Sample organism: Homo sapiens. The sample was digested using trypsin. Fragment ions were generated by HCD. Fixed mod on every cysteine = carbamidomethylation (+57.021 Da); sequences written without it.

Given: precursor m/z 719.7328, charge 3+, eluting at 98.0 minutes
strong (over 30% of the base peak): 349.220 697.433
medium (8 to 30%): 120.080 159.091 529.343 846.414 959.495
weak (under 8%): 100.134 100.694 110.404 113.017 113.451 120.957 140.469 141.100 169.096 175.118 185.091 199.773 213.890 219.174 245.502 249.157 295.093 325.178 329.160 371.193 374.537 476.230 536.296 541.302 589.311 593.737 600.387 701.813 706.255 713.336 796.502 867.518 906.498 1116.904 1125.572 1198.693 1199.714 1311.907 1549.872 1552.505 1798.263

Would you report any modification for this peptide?
The answer is no.

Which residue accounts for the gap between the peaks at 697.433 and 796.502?
That is a gap of 99.069, so it matches valine (V) (residue mass 99.068).

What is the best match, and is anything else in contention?
* AAWFLQELPSFAVPAGILAR - very strong, 99%

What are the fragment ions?
- 120.08: immonium F
- 141.10: internal PA-28
- 159.09: immonium W
- 169.10: internal PA
- 175.12: y1
- 185.09: internal PS
- 329.16: b3
- 349.22: y7^2+
- 371.19: internal LQE
- 476.23: b4
- 529.34: y5
- 589.31: b5
- 600.39: y6
- 697.43: y7
- 796.50: y8
- 846.41: b7
- 906.50: y17-17^2+
- 959.50: b8
- 1125.57: b10-18
- 1198.69: y12

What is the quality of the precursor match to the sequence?
We calculate m/z 719.7334, so the error is -0.8 ppm.

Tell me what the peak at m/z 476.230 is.
Peak m/z 476.230 -> b4: the first 4 residues (AAWF), charge 1+.

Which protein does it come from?
3-oxo-5-alpha-steroid 4-dehydrogenase 2 (SRD5A2, P31213), residues 51 to 70.

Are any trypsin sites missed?
No.